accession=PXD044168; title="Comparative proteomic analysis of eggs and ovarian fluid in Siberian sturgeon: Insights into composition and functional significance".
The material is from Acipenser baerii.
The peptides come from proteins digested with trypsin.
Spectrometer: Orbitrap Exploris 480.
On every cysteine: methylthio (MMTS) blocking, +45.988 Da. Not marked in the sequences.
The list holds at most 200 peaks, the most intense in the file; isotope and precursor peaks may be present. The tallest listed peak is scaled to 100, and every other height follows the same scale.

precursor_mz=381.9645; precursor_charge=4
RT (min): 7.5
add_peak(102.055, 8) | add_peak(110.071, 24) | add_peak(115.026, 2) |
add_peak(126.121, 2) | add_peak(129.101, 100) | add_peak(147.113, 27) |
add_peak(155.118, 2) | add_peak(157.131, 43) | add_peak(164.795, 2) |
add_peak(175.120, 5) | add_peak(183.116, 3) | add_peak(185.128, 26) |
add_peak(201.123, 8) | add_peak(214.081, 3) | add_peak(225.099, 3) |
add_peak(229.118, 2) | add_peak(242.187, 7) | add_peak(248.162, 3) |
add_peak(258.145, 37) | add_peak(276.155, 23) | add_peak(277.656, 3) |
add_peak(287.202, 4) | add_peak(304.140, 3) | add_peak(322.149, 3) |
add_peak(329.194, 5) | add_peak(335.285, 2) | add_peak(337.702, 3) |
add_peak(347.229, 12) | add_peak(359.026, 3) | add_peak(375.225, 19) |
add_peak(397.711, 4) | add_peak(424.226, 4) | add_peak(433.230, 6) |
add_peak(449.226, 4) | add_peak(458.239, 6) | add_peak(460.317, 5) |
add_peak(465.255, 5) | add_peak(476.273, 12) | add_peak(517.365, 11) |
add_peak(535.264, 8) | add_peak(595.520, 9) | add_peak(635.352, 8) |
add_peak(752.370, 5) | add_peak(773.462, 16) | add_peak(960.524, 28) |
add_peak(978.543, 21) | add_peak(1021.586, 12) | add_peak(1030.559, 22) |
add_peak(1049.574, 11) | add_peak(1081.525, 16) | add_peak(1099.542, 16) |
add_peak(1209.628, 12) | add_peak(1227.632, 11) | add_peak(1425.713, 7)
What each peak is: 102.06 = E immonium | 110.07 = H immonium | 129.10 = y1-H2O | 147.11 = y1 | 157.13 = a2 | 185.13 = b2 | 201.12 = int TV | 225.10 = int SH | 229.12 = int VE | 242.19 = int LK | 258.15 = y2-H2O | 276.16 = y2 | 304.14 = int PSH-H2O | 322.15 = int PSH | 375.23 = y3 | 449.23 = y9-H2O²⁺ | 476.27 = y4 | 960.52 = b10-H2O | 978.54 = b10 | 1021.59 = a11 | 1049.57 = b11 | 1081.53 = y11-H2O | 1099.54 = y11 | 1209.63 = y12-H2O | 1227.63 = y12
Possible peptides:
- IALKPSHSSGATVEK | 0.99
PTMs: none
Chemical formula: C66H113N19O22
Calculated monoisotopic mass: 1523.8308 Da
Bond coverage: 8 of 14
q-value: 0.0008
Protein: Vitellogenin (EOD39_13742, A0A662YPA3)
Residues the ladder does not order: I1-A2, P5-G10